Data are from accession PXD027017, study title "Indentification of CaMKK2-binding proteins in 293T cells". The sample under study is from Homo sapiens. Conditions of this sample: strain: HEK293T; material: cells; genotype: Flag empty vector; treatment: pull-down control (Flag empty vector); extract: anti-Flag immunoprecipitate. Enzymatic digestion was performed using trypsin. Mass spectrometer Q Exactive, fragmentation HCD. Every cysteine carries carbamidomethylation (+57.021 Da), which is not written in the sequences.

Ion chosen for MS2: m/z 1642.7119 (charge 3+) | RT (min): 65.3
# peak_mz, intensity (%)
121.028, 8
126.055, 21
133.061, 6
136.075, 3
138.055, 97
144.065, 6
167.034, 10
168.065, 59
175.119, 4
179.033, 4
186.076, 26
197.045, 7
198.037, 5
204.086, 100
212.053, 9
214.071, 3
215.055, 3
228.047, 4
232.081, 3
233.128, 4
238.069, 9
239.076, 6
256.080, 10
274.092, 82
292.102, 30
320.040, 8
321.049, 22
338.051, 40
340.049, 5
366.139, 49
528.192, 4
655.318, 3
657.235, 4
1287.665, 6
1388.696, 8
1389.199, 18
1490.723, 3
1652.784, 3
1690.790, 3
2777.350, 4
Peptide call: no peptide assigned